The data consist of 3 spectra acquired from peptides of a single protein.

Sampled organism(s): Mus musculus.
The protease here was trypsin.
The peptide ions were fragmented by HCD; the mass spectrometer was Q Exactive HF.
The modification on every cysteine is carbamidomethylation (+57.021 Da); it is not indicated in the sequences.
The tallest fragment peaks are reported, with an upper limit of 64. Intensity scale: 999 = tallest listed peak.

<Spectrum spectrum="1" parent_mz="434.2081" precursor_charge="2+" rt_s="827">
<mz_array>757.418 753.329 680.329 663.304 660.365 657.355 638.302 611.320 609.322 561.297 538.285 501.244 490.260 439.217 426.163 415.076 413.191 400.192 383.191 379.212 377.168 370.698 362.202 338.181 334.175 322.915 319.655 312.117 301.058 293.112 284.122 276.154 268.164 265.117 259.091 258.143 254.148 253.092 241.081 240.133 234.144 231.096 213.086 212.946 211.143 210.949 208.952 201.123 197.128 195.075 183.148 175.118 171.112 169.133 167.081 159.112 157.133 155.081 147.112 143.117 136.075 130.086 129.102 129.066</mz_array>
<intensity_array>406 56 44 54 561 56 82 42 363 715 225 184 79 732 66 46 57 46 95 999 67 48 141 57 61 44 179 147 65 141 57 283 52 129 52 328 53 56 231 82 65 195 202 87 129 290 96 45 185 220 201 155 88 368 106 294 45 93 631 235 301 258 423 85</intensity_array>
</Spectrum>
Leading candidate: EEAVYEK
How sure: 0.99
Next best: none found
Matched peaks: y1-H2O = 129.102, y1-NH3 = 130.086, Imm-Y = 136.075, y1 = 147.112, a2 = 231.096, b2-H2O = 241.081, y2-H2O = 258.143, b2 = 259.091, y2 = 276.154, b3-H2O = 312.117, AVY internal = 334.175, y3 = 439.217, y4 = 538.285, y5 = 609.322

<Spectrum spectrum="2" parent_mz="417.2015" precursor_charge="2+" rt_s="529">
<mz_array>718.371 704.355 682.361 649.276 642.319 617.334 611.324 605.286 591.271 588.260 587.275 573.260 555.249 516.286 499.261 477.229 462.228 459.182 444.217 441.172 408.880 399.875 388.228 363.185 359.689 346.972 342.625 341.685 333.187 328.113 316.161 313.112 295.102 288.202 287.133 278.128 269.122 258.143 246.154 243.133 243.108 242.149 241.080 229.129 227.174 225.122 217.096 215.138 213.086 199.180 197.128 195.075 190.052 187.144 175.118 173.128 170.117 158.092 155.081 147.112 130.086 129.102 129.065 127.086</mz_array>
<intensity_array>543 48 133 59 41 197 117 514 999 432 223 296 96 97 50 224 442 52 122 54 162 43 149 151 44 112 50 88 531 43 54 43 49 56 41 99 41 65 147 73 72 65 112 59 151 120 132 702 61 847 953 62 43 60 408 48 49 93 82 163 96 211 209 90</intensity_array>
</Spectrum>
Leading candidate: EIEESAR
How sure: 0.99
Next best: none found
Matched peaks: y1-NH3 = 158.092, y1 = 175.118, a2 = 215.138, b2-H2O = 225.122, y2-NH3 = 229.129, b2 = 243.133, y2 = 246.154, y5-H2O++ = 287.133, y3-NH3 = 316.161, y3 = 333.187, y4-H2O = 444.217, y4 = 462.228, y5-H2O = 573.260, y5 = 591.271, y6 = 704.355

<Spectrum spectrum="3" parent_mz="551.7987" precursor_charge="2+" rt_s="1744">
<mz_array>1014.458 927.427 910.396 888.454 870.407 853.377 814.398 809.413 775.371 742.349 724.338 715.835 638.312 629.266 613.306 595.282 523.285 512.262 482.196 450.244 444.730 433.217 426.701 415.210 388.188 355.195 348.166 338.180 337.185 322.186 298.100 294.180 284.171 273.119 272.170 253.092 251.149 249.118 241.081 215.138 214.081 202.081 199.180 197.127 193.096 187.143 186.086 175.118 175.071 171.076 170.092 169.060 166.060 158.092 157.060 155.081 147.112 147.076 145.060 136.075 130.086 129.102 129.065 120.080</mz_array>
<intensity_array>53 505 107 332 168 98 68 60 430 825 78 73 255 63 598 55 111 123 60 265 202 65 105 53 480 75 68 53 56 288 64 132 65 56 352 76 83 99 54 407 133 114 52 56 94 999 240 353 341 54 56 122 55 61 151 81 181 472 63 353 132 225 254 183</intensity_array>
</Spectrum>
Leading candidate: TIIHDTQFK
How sure: 0.99
Next best: none found
Matched peaks: Imm-F = 120.080, y1-H2O = 129.102, y1-NH3 = 130.086, y1 = 147.112, a2 = 187.143, b2-H2O = 197.127, b2 = 215.138, y2 = 294.180, y6++ = 388.188, y7++ = 444.730, HDTQ internal = 482.196, y4 = 523.285, y5 = 638.312, y6 = 775.371, b7 = 809.413, y7 = 888.454

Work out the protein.
Titin (Ttn, A2ASS6).